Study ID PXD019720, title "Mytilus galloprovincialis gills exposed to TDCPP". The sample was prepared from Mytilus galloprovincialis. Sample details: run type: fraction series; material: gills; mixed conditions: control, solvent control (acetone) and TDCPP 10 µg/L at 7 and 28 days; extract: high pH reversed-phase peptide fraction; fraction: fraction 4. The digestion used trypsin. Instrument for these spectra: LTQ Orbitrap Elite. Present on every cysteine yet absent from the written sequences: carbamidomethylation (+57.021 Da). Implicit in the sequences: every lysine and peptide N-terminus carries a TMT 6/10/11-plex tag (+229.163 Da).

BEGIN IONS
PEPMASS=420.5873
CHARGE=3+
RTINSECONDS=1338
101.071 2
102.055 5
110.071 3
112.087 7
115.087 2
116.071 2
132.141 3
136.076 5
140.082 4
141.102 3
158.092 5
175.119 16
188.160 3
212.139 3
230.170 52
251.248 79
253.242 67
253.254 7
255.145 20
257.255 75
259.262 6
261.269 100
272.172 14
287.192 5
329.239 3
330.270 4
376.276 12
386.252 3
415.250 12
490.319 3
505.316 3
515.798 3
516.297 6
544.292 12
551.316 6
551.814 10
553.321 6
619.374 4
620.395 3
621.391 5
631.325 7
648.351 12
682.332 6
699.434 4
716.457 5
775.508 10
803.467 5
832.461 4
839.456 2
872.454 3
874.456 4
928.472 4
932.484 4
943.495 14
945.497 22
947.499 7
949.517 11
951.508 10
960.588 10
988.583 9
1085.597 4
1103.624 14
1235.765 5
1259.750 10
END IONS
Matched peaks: y1 175.119; y2 272.172; y4 716.457; b1 287.192; b2 415.250; b3 544.292; b4 631.325; b5 988.583; y1-NH3 158.092; y2-NH3 255.145; y4-NH3 699.434; a3 516.297; a5 960.588; precursor 1259.750; imm(Q) 101.071; imm(E) 102.055; imm(R-NH3) 112.087; tag ion 230.170
ID: GQESKPR, 90%
Mods: only the fixed ones | Calculated monoisotopic mass: 1258.7399 Da | Bond coverage: 6 of 6 | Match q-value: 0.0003 | Protein match: Uncharacterized protein (MGAL_10B055307, A0A8B6CAM7) | Location: 183-189 | Residues the ladder does not order: none